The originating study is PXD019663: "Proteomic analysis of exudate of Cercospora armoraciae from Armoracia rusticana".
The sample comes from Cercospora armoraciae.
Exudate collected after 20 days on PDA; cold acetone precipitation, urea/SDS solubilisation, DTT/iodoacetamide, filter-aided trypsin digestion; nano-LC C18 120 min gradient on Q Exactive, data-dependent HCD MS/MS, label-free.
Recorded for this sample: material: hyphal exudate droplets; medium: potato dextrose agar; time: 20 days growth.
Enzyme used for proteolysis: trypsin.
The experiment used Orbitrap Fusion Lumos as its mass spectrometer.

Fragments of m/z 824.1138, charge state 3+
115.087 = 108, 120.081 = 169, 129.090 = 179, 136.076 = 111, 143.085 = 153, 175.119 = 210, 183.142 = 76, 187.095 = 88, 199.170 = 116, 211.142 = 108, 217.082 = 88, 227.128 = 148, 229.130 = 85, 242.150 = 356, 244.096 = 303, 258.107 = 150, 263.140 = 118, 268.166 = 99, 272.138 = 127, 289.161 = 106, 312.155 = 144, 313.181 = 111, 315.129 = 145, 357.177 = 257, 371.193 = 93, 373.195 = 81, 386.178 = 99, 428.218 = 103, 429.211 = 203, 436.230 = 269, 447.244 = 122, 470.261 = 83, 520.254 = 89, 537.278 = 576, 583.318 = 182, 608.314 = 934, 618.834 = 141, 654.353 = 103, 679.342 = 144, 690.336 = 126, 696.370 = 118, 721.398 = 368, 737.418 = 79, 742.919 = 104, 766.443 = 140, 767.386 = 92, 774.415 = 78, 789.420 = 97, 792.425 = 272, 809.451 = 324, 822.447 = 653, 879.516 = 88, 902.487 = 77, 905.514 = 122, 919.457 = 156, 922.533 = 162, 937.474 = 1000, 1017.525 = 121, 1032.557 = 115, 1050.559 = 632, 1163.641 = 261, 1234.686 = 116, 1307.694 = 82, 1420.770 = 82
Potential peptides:
1. [Carbamyl]-AGEKGPLLLQDAALIDTLATFNR, probability 60%
2. AGEK[Carbamyl]GPLLLQDAALIDTLATFNR, probability 20%
3. something unlisted, probability 20%
Fragment ions for the leading candidate:
120.08,imm(F)
175.12,y1
211.14,internal-PL
217.08,internal-DT
242.15,internal-LQ
258.11,internal-DAA
268.17,internal-GPL
272.14,y2-NH3
289.16,y2
315.13,internal-QDA
357.18,internal-LQD
371.19,internal-DAAL
429.21,b4
436.23,y3
470.26,internal-LLQD
520.25,y4-NH3
537.28,y4
583.32,b11^2
608.31,y5
618.83,b12^2
654.35,b13^2
679.34,b7-NH3
696.37,b7
721.40,y6
792.43,b8-NH3
809.45,b8
822.45,y7
905.51,b9-NH3
919.46,y8-H2O
922.53,b9
937.47,y8
1032.56,y9-H2O
1050.56,y9
1163.64,y10
1234.69,y11
1307.69,b13
1420.77,b14